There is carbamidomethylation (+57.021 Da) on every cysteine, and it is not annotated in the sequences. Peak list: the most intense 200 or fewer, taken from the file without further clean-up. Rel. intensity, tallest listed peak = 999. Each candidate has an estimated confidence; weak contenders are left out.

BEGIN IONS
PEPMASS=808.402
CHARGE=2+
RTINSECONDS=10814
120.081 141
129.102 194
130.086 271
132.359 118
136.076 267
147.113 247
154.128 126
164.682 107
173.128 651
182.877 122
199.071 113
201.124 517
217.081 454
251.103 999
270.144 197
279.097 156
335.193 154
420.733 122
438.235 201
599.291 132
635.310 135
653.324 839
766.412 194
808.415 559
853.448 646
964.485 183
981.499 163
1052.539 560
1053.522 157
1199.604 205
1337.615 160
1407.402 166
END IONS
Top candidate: LSSEFAQSLTNYQK [confident, 99%]
Mods: none; Formula: C71H110N18O25; Calculated mass: 1614.7890 Da; Backbone bonds with an ion: 9 of 13; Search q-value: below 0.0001
Assigned peaks:
- 120.081: imm. F
- 129.102: y1-H2O
- 130.086: y1-NH3
- 136.076: imm. Y
- 147.113: y1
- 173.128: a2
- 199.071: internal SE-H2O
- 201.124: b2
- 217.081: internal SE
- 270.144: b3-H2O
- 438.235: y3
- 635.310: b6
- 653.324: y5
- 766.412: y6
- 853.448: y7
- 964.485: y8-NH3
- 981.499: y8
- 1052.539: y9
- 1199.604: y10

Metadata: Biological source: Trichoplax sp. H2. The sample: material: whole animals. The protein sample was treated with trypsin for digestion. Instrument = Q Exactive; fragmentation = HCD.